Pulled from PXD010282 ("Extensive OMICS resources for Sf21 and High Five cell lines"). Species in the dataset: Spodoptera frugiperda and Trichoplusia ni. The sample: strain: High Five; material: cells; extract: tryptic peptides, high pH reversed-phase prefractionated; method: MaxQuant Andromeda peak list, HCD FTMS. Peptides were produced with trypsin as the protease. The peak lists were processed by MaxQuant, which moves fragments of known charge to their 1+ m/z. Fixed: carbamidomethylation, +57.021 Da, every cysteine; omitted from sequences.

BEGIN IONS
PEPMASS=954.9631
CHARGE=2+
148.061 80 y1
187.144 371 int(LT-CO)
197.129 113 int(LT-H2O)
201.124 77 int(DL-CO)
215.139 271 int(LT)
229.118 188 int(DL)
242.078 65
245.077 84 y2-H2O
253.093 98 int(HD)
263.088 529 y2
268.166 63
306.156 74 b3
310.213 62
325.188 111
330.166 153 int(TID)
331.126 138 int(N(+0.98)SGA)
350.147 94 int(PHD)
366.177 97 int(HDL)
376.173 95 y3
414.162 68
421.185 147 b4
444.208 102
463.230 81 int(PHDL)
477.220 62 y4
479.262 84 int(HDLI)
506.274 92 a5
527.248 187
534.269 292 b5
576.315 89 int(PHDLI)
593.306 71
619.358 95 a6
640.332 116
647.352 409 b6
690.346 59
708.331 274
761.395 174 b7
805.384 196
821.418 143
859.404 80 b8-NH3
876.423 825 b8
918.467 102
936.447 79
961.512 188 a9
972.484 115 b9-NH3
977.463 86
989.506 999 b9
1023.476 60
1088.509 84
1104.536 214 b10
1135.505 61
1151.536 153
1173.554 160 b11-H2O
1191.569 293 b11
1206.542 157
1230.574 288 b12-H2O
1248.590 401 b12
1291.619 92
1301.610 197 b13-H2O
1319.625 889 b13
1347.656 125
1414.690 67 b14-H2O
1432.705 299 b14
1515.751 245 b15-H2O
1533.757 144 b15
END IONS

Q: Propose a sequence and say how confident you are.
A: APHDLINDIN(+0.98)SGALTIDE
Probability correct: 0.99

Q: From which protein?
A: Large ribosomal subunit protein uL11 (LOC113505482, A0A7E5WT84, Trichoplusia ni), residues 147 to 164.

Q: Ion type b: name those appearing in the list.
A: b3, b4, b5, b6, b7, b8, b9, b10, b11, b12, b13, b14 and b15.